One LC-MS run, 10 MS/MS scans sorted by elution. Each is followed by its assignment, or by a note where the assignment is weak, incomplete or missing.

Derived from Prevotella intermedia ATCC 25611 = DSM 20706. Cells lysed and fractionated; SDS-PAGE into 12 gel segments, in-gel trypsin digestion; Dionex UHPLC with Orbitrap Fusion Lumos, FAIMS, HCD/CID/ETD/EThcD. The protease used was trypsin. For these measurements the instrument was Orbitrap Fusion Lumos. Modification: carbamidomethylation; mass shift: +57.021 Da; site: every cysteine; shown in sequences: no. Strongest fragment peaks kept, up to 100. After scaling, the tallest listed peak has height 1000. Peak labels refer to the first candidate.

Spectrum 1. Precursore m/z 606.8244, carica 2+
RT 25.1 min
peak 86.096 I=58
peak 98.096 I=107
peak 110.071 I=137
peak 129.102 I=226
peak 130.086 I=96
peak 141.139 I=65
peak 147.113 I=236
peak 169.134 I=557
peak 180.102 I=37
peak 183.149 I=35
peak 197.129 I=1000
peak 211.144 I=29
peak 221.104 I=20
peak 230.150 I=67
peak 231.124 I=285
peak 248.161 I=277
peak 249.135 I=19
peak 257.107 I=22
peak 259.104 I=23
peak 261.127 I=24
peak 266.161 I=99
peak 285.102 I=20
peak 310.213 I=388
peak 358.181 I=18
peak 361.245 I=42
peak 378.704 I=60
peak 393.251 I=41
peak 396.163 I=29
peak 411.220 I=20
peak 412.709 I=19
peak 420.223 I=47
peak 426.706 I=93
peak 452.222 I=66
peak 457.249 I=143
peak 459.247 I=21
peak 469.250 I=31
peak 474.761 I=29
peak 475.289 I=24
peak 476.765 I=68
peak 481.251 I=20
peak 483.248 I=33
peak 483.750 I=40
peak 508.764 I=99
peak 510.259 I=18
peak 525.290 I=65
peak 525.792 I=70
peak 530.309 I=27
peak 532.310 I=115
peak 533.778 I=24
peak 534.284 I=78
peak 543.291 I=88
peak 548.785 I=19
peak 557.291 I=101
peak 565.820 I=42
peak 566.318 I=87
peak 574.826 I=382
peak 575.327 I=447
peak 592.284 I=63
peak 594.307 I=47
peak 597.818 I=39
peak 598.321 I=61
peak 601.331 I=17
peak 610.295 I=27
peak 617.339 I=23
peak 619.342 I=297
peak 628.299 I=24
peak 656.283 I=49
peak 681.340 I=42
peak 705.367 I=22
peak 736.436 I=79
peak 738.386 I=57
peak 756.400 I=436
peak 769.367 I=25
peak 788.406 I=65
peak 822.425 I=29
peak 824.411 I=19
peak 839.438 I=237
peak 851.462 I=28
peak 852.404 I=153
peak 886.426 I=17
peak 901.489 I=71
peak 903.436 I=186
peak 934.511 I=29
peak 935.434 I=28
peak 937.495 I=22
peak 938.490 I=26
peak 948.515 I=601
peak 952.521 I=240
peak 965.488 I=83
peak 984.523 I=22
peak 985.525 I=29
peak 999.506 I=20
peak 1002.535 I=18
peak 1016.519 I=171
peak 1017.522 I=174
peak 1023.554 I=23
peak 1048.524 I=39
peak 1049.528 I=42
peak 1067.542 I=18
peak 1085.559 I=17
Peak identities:
b2	197.13
a2	169.13
parent-64^2 isotope	575.33
y7	756.40
b3	310.21
parent-64^2	574.83
y6	619.34
y2	248.16
y9-64	952.52
y8-64	839.44
y1	147.11
y1-18	129.10
y8	903.44
y9 isotope	1017.52
y9	1016.52
b8	852.40
b4	457.25
imm H	110.07
y5	532.31
a1	98.10
y9^2	508.76
y1-17	130.09
b8^2	426.71
b9	965.49
b9-64	901.49
y9-64^2	476.77
y2-18	230.15
y8^2	452.22
b8-64	788.41
y7^2	378.70
imm L/I	86.10
y7-18	738.39
y8-64^2	420.22
b5	594.31
b6	681.34
y3	361.25
b10-18 isotope	1049.53
b4-64	393.25
b9^2 isotope	483.75
b10-18	1048.52
parent-18^2	597.82
b9^2	483.25
int(HSGN)	396.16
b5-64	530.31
int(LM[Oxidation])	261.13
y4	475.29
int(SGN)	259.10
b6-64	617.34
y10-64	1023.55
a9	937.50
int(M[Oxidation]H-28)	257.11
int(M[Oxidation]H)	285.10
a8	824.41
b10-64	1002.54
y6-18	601.33
Likeliest peptide: [Delta:H(2)C(2)]-VALM[Oxidation]HSGNLTK
Posterior probability: 75%
Alternative assignments: something else [25%]

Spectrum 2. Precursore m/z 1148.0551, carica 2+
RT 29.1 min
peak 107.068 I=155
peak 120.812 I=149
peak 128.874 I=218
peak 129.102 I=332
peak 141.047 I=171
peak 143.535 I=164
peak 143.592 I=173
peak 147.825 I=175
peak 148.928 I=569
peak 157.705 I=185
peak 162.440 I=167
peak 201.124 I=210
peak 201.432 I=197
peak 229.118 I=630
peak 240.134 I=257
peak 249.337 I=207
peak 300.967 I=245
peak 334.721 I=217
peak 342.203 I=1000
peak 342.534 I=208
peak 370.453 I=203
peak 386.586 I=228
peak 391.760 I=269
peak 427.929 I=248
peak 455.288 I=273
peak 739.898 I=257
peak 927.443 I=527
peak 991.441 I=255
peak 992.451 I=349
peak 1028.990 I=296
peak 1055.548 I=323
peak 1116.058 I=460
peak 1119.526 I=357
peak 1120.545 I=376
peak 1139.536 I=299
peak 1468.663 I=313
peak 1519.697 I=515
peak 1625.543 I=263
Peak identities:
b3	342.20
b2	229.12
y9-64	927.44
y14-64	1519.70
parent-64^2	1116.06
y10	1119.53
y1-18	129.10
y13	1468.66
parent-17^2	1139.54
b4	455.29
y9	991.44
a2	201.12
Likeliest peptide: DIIIEKN[Deamidated]AYDKPEM[Oxidation]GEEGVK
Posterior probability: 80%
Alternative assignments: something else [20%]

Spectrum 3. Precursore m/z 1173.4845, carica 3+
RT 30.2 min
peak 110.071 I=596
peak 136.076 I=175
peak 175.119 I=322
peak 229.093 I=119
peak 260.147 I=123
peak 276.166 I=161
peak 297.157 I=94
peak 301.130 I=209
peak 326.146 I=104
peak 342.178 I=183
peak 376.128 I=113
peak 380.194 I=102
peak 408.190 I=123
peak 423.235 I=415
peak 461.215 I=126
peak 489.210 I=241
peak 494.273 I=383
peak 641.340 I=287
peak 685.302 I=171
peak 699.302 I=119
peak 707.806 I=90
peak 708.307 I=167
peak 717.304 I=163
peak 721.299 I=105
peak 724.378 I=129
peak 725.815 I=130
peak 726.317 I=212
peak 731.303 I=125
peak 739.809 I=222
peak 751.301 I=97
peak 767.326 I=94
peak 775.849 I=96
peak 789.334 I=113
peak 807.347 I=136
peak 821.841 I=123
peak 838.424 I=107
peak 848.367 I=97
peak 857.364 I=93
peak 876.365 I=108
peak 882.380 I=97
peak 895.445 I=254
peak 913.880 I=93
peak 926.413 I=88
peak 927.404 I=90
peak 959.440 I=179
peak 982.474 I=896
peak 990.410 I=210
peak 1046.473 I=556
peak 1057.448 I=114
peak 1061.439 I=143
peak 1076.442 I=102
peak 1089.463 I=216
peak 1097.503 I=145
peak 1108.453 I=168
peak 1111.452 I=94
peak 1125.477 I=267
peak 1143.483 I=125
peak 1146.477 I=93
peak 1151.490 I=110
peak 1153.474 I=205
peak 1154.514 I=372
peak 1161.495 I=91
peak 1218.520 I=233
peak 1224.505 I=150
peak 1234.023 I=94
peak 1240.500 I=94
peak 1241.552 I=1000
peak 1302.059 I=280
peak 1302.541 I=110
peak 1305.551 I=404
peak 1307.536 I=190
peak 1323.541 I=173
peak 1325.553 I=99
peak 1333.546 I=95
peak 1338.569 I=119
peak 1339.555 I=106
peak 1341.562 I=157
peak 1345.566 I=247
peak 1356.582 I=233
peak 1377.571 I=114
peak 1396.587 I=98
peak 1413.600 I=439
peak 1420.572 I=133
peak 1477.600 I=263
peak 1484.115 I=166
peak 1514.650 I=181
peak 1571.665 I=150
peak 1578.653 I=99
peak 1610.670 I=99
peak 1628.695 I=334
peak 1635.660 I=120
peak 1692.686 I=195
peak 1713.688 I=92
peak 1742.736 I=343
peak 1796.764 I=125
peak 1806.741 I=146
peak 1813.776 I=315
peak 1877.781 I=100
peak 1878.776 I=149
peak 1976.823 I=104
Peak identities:
y12-64	1241.55
y9-64	982.47
imm H	110.07
y9	1046.47
y14-64	1413.60
y3	423.24
y12	1305.55
y4	494.27
y11-64	1154.51
y1	175.12
y5	641.34
y14	1477.60
y8-64	895.45
int(HYST)	489.21
y11	1218.52
y13-64	1356.58
b12-18	1307.54
b4	342.18
y8	959.44
imm Y	136.08
y2	276.17
b11	1224.51
y10-64	1097.50
y13	1420.57
y6-64	724.38
y10-18	1143.48
int(GGN)	229.09
y7-64	838.42
int(STH)	326.15
b12	1325.55
y10	1161.50
Likeliest peptide: IGGNMNYSHYSTHYAN[Deamidated]GGNGDSGDSGNM[Oxidation]FAFTR with an M+2 precursor
Posterior probability: 40%
Alternative assignments: IGGNMNYSHYSTHYANGGN[Deamidated]GDSGDSGNM[Oxidation]FAFTR with an M+2 precursor [30%]; IGGNMNYSHYSTHYANGGNGDSGDSGNM[Oxidation]FAFTR with an M+3 precursor [15%]; something else [15%]
Either deamidation, or the instrument picked a heavier isotope.

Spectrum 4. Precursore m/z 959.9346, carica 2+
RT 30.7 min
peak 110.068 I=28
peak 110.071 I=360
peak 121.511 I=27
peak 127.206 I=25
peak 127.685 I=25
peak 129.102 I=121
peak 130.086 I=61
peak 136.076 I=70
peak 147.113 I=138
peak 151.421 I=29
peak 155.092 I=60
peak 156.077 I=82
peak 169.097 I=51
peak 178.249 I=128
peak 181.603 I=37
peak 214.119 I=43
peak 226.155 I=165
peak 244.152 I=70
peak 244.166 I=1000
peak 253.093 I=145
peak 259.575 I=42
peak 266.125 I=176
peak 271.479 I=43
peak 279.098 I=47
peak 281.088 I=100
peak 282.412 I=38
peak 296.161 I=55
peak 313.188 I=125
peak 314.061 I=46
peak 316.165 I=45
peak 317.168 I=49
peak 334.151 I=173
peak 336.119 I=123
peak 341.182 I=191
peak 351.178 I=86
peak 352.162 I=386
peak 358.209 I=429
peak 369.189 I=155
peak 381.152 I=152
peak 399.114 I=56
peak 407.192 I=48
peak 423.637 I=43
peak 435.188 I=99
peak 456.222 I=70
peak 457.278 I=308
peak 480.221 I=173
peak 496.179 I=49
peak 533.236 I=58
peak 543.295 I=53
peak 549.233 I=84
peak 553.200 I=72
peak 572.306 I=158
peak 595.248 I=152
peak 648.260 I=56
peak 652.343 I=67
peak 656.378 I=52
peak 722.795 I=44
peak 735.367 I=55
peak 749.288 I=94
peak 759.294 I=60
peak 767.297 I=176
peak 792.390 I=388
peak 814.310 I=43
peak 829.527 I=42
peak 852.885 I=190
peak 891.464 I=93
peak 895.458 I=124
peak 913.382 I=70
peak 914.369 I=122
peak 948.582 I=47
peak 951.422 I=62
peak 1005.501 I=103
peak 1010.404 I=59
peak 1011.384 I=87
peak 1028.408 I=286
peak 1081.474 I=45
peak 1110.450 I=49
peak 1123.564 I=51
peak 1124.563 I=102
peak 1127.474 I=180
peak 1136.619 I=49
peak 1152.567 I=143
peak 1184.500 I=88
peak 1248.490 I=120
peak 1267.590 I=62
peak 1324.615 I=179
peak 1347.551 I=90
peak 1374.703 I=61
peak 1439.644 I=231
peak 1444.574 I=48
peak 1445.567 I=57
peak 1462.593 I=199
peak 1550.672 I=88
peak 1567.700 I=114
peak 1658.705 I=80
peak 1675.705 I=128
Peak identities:
y2	244.17
y3	358.21
y7	792.39
b3	352.16
imm H	110.07
y4	457.28
b9	1028.41
y13	1439.64
b13	1462.59
y3-17	341.18
y15^2	852.89
b10	1127.47
y12	1324.62
int(HQ)	266.13
b7	767.30
b3-18	334.15
b4	480.22
y2-18	226.16
y5	572.31
b5	595.25
int(N[Deamidated]HQ)	381.15
int(N[Deamidated]H)	253.09
y10	1152.57
y1	147.11
b15	1675.71
int(GYD)	336.12
b8	914.37
y1-18	129.10
y14	1567.70
y9	1005.50
int(VGYD)	435.19
b7-18	749.29
y8	891.46
b12	1347.55
b11	1184.50
y14-17	1550.67
b9-17	1011.38
imm Y	136.08
parent-17^2	951.42
y11	1267.59
y1-17	130.09
b9-18	1010.40
b13-17	1445.57
y6	735.37
b10-17	1110.45
int(N[Deamidated]HQD)	496.18
b13-18	1444.57
int(YD)	279.10
b13-18^2	722.80
int(NV)	214.12
Likeliest peptide: VN[Deamidated]HQDGDFNVGYDVNPK
Posterior probability: 95%
PTMs: deamidation on N2
Chemical formula: C83H119N23O30
Precursor mass error: +2.8 ppm
Explained intensity: 74%
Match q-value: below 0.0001

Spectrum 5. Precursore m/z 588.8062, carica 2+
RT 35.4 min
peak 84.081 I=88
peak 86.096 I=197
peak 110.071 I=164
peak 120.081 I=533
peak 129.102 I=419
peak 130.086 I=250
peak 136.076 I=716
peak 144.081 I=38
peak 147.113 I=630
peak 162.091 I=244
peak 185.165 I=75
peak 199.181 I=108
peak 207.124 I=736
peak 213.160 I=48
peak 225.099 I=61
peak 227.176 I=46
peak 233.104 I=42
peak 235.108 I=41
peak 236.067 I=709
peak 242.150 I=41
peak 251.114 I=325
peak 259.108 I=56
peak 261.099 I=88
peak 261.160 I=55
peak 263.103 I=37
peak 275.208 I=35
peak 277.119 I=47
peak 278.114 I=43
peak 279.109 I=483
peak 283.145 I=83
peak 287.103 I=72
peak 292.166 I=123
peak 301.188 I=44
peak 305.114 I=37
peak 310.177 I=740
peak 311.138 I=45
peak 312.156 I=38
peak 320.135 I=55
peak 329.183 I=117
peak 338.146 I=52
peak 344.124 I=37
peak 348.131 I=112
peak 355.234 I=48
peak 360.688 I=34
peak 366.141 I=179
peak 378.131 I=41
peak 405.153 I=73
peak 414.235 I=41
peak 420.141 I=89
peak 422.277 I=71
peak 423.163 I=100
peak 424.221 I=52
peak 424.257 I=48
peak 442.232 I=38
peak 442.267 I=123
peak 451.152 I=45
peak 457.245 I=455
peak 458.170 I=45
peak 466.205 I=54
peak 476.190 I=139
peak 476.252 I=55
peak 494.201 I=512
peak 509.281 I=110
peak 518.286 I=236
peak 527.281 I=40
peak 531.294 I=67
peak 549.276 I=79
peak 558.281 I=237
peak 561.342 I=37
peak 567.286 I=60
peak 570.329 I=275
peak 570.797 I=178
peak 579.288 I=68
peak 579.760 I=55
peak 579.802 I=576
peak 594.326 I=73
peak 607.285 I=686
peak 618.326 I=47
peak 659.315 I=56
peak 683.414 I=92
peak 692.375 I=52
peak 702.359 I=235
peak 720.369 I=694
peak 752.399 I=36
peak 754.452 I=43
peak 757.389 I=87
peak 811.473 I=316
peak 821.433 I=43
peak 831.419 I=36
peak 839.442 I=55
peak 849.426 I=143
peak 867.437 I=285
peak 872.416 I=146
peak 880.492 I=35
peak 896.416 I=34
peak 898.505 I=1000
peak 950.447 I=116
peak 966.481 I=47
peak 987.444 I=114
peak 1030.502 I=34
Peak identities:
y8	898.51
y2	310.18
imm Y	136.08
b7	720.37
b6	607.29
y1	147.11
parent-18^2	579.80
imm F	120.08
b5	494.20
b2	279.11
y3	457.25
y1-18	129.10
a2	251.11
y7	811.47
b8	867.44
y4	570.33
y1-17	130.09
y9^2	518.29
b7-18	702.36
imm L/I	86.10
b3	366.14
imm H	110.07
b8-18	849.43
b5-18	476.19
y2-18	292.17
int(SGAI)	329.18
b3-18	348.13
y9-18^2	509.28
int(IL-28)	199.18
b4	423.16
y5	683.41
imm K-17	84.08
b2-18	261.10
int(FY-28)	283.15
b4-18	405.15
a6	579.29
int(HS)	225.10
a8	839.44
int(LF)	261.16
a5	466.21
a3	338.15
a7	692.38
int(LFY)	424.22
int(GAIL)	355.23
int(IL)	227.18
int(FY)	311.14
y6	754.45
int(GAI)	242.15
y8-18	880.49
b7^2	360.69
b9	1030.50
Likeliest peptide: [Delta:H(2)C(2)]-DHSGAILFYK
Posterior probability: 85%
Alternative assignments: something else [15%]
PTMs: an acetaldehyde adduct on the N-terminus
Precursor mass error: +0.3 ppm
Explained intensity: 72%
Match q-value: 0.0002

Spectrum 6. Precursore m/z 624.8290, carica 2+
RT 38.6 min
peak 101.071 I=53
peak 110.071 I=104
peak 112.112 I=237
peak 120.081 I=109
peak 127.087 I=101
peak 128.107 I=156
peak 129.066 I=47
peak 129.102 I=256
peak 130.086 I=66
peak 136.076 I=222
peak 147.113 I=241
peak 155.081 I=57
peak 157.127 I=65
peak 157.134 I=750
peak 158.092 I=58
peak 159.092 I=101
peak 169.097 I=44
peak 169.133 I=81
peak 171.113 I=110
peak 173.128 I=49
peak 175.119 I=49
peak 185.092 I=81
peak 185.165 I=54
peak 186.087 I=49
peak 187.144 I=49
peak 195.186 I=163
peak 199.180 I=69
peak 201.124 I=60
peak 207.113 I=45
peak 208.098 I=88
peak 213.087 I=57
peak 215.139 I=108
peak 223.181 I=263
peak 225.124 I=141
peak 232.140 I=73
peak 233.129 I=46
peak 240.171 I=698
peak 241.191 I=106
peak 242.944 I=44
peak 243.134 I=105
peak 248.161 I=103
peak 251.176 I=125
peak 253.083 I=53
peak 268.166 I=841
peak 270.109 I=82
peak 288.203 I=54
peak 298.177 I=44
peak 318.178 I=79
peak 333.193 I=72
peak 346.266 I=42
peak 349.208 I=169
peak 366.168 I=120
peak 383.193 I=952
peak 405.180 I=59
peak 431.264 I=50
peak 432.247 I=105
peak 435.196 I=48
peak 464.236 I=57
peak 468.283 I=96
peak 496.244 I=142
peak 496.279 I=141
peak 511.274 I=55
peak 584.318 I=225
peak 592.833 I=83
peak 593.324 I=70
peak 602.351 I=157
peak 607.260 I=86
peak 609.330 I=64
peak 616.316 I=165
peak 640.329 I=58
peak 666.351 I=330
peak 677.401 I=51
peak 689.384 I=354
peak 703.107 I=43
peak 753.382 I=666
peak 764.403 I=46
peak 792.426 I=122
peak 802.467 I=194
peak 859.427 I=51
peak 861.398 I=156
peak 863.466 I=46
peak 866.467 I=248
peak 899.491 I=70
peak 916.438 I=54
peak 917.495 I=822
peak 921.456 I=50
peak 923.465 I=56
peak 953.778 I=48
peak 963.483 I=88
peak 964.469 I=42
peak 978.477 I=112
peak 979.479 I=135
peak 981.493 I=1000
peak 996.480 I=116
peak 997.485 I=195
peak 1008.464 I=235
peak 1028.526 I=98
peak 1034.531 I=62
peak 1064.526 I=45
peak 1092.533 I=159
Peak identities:
y9	981.49
b3	383.19
b2	268.17
y9-64	917.50
a2	240.17
y7	753.38
y7-64	689.38
y6	666.35
y1-18	129.10
y8	866.47
y1	147.11
a1	112.11
y8-64	802.47
y3	349.21
parent-17^2	616.32
y10-17	1092.53
y6-64	602.35
y4	496.24
b4	496.28
b3-17	366.17
int(GL)	171.11
y4-64	432.25
y2	248.16
a4	468.28
y9-18	963.48
parent-64^2	592.83
y1-17	130.09
y5	609.33
int(LS)	201.12
int(SGLM[Oxidation])	405.18
b6	640.33
imm Q	101.07
int(LS-28)	173.13
y9-17	964.47
Likeliest peptide: [Delta:H(2)C(2)]-LQDLSGLM[Oxidation]TTK
Posterior probability: 85%
Alternative assignments: something else [15%]
PTMs: an acetaldehyde adduct on the N-terminus and oxidation on M8
Precursor mass error: +0.2 ppm
Explained intensity: 58%
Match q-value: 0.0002

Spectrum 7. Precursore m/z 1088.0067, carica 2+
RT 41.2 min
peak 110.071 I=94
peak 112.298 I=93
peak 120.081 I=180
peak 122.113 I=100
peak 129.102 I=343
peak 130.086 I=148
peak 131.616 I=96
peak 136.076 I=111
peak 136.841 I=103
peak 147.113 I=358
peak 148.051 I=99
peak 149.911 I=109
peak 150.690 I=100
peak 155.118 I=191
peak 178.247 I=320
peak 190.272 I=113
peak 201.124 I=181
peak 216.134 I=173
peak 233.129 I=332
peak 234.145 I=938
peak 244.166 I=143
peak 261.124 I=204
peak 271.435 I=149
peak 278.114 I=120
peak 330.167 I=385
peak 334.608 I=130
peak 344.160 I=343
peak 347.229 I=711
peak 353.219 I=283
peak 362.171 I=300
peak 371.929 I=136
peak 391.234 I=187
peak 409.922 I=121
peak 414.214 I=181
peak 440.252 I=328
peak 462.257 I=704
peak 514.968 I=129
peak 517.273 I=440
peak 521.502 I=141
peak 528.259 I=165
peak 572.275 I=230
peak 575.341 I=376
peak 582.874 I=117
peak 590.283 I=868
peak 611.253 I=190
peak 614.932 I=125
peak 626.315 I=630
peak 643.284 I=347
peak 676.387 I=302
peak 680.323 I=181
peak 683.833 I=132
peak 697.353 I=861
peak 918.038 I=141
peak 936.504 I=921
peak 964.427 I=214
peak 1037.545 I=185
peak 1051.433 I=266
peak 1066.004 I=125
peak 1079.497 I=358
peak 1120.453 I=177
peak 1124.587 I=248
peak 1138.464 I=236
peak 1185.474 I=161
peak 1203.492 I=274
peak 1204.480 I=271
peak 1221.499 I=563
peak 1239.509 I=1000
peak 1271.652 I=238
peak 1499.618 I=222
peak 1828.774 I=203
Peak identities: no assignments
Likeliest peptide: none found

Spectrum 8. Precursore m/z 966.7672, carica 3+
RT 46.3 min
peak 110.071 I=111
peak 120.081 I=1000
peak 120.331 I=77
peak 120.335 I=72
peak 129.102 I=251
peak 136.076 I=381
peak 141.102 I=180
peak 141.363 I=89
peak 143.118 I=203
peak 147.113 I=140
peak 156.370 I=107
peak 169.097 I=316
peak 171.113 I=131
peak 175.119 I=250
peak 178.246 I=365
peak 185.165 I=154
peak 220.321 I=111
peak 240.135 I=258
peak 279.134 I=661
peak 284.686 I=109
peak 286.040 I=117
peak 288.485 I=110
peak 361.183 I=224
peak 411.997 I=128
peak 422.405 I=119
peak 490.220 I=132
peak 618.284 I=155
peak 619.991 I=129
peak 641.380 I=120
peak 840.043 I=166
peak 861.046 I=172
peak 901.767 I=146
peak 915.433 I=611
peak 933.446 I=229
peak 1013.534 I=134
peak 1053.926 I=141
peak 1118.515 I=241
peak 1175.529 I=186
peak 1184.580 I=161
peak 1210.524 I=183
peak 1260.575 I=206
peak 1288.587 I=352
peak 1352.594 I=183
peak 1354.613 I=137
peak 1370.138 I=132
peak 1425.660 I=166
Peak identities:
imm F	120.08
y7-18	915.43
y11-64	1288.59
int(PAA)	240.14
y1	175.12
y9	1118.52
y7	933.45
y3	361.18
a2	143.12
y11	1352.59
y22^3	861.05
y12-64	1425.66
y5	618.28
y4	490.22
b2	171.11
imm H	110.07
Likeliest peptide: GIFPAACDFTTDLHSM[Oxidation]GQW[Oxidation]IQEGER
Posterior probability: 40%
Alternative assignments: something else [60%]

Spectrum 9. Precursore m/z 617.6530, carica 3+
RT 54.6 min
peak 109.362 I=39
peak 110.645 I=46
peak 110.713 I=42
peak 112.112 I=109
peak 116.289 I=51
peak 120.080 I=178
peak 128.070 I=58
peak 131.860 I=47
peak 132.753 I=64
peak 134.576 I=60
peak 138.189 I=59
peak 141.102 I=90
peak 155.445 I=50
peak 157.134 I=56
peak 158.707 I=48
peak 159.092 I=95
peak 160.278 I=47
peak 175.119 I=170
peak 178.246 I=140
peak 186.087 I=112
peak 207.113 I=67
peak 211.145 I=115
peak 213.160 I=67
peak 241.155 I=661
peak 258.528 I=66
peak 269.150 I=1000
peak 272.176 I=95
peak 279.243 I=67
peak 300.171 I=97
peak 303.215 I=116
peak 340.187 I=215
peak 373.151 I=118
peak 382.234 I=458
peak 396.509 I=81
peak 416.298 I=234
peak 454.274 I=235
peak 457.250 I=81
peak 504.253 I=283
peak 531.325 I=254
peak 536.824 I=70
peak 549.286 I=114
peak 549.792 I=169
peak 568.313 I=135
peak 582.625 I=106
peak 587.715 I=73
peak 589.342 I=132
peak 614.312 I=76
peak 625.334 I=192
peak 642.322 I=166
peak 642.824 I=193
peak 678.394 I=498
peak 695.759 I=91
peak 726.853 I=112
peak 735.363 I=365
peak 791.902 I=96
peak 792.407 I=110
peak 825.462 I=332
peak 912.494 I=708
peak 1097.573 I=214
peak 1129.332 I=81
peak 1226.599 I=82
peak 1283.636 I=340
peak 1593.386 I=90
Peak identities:
b2	269.15
y7	912.49
a2	241.16
y5	678.39
b3	382.23
y12^2	735.36
y11	1283.64
y6	825.46
y4	531.33
y3	416.30
y9	1097.57
y11^2 isotope	642.82
b5	625.33
imm F	120.08
y1	175.12
y11^2	642.32
b4	568.31
int(WGE)	373.15
y2	303.22
y9^2	549.29
y12-17^2	726.85
int(GQ)	186.09
y13^2 isotope	792.41
a1	112.11
int(LW)	300.17
y13^2	791.90
imm W	159.09
int(LW-28)	272.18
Likeliest peptide: [Delta:H(2)C(2)]-IELWGEGQSFFDIKR
Posterior probability: 90%
PTMs: an acetaldehyde adduct on the N-terminus
Precursor mass error: +0.5 ppm
Explained intensity: 70%
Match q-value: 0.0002

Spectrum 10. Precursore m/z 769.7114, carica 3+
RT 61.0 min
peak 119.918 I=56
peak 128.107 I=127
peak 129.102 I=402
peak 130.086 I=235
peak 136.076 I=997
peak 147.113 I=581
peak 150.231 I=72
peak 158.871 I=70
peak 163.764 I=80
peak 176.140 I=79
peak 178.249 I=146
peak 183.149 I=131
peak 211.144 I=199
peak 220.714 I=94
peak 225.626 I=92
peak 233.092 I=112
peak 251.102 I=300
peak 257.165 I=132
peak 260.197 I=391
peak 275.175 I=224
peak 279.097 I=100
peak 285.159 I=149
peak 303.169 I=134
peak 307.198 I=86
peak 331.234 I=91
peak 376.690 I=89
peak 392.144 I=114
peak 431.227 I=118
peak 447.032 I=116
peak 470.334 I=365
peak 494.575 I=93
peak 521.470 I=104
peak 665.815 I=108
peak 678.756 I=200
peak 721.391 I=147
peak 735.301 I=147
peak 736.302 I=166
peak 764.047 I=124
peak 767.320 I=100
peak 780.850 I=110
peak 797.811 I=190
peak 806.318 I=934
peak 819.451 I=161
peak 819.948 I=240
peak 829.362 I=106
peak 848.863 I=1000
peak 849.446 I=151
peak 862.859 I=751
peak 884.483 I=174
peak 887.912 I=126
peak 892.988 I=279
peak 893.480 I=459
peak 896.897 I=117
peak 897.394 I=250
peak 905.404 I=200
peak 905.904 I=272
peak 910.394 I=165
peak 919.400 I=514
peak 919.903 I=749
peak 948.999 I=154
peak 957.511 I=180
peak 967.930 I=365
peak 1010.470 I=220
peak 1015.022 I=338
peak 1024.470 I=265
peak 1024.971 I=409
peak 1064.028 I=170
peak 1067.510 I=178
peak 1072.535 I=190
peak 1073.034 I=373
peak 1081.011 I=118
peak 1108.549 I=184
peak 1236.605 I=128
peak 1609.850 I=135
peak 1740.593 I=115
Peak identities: no assignments
Likeliest peptide: no reliable match